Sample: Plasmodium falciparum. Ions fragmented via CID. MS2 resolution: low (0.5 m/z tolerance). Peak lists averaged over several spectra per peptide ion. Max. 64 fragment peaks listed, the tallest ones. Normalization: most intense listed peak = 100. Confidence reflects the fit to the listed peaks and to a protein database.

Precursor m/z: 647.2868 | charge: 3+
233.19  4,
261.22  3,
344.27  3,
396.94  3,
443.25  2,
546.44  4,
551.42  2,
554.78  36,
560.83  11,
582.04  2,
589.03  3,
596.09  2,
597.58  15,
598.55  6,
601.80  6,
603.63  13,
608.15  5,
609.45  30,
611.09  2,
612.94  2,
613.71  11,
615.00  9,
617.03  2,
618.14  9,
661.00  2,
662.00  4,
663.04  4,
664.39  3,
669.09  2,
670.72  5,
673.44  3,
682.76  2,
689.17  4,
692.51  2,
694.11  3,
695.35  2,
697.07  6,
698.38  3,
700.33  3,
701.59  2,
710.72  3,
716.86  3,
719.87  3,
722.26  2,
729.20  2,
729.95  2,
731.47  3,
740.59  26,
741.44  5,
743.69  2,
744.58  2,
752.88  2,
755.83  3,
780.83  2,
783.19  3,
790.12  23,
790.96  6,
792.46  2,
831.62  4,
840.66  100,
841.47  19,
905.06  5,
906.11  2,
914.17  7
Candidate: LFTVSC[Carbamidomethyl]MHGDMDQKDR, probability 99%
Modifications: carbamidomethylation on C6
Monoisotopic mass: 1938.8386 Da
Cleavages seen: 5 of 15
Residues the ladder does not order: L1-F2, S5-D10, M11-D12, Q13-R16
Identified fragments: 233.19 is a2 | 261.22 is b2 | 546.44 is y4 | 554.78 is y14-H2O^3 | 560.83 is y14^3 | 740.59 is y12^2 | 790.12 is y13^2 | 792.46 is y6 | 840.66 is y14^2